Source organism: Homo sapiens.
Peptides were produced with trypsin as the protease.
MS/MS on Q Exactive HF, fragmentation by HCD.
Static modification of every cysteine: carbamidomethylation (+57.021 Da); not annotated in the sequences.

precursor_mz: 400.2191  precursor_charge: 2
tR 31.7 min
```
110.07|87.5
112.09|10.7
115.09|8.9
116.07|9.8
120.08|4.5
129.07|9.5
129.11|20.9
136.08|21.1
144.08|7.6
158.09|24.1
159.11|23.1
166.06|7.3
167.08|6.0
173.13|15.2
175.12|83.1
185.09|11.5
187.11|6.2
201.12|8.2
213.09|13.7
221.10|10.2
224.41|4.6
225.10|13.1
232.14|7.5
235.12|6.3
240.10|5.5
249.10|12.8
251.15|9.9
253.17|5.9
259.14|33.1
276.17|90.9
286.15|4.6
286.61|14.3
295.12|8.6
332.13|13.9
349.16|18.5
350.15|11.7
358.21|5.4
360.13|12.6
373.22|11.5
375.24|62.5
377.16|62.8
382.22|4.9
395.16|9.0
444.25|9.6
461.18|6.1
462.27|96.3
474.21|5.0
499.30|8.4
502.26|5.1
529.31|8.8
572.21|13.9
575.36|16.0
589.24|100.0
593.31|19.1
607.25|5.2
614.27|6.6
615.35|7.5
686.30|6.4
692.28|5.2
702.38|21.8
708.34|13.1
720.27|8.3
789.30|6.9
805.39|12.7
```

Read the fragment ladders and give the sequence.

Precursor m/z = 400.2191, charge = 2+, neutral mass = 798.424 Da.

y-ion series, C-terminus onward, starting at 19.018 (water plus a proton):
y1 175.12: +156.10 = R
y2 276.17: +101.05 = T
y3 373.22: +97.05 = P
y4 502.26: +129.04 = E
y6 702.38: +200.12 = a gap, perhaps L/I + S, or T + V
Final y -> MH+: 97.05 = P

So far the sequence reads P[gap 200.12]EPTR, with masses in place of the unread parts.

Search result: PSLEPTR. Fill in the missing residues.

- SL: calculated 200.116, observed 200.12
Its calculated mass is 798.424 Da, and the precursor gives 798.424.

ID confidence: near certain, 99%
What each peak is: immonium R-NH3 112.09; y1-NH3 158.09; b2-H2O 167.08; y1 175.12; b2 185.09; y2-NH3 259.14; y2 276.17; y3 373.22; y4 502.26; y6 702.38